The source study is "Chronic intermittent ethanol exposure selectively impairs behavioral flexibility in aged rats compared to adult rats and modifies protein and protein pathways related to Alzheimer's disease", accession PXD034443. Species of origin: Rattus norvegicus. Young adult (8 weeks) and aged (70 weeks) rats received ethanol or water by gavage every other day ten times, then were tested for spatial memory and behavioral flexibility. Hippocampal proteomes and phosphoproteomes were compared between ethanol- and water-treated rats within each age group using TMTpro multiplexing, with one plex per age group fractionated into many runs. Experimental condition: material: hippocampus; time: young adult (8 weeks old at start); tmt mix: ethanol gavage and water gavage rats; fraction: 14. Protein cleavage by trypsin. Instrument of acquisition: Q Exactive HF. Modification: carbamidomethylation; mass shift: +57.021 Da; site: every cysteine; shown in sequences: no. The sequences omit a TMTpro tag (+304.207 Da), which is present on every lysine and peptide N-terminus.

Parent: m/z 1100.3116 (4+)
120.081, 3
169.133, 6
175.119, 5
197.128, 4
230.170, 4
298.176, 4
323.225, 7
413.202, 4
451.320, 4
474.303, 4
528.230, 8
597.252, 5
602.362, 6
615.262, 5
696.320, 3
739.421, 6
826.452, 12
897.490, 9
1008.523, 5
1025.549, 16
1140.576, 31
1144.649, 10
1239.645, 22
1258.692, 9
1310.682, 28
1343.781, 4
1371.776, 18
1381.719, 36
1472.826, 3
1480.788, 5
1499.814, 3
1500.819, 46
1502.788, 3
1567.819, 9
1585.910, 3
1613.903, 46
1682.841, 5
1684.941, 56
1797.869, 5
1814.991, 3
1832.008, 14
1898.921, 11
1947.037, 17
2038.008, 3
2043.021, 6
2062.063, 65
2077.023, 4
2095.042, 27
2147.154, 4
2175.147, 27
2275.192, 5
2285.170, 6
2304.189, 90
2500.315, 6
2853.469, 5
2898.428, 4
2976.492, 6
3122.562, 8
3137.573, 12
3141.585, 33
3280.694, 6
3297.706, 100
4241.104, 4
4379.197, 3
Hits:
- YKEDNIELAFDDLEPVTDDSVAAVDQASHQSLVR (99%)
PTMs: only the fixed ones | Formula: C179[13C]14H303N45[15N]4O67 | Theoretical neutral mass: 4397.2160 Da | Share of listed intensity explained: 79% | Cleavages seen: 27 of 33 | Protein match: Unconventional myosin-XVIIIa (Myo18a, D3ZFD0) | Neutral mass: 4397.217 Da | Residues whose order the peaks leave open: Y1-D4, P15-V16, S31-V33
Annotated peaks:
mz,ion
2304.189,b14
2062.063,b12
1684.941,b9
1500.819,b7
1613.903,b8
1381.719,y13
3141.585,b23-18
1140.576,y10
1310.682,y12
2095.042,y20
2175.147,b13
1239.645,y11
1371.776,b6
1947.037,b11
1025.549,y9
1832.008,b10
826.452,y7
1898.921,y18
1144.649,b4
897.490,y8
1258.692,b5
1567.819,y15
528.230,PVTDD internal
739.421,y6
2500.315,b16
602.362,y5
169.133,PV-28 internal
1480.788,y14
1797.869,y17
1682.841,y16
175.119,y1
1008.523,y9-17
615.262,PVTDDS internal
474.303,y4
1343.781,a6
413.202,PVTD internal
298.176,PVT internal
2147.154,a13
197.128,PV internal
2898.428,y27
2077.023,y20-18
1814.991,b10-17
120.081,imm F
1472.826,a7
1585.910,a8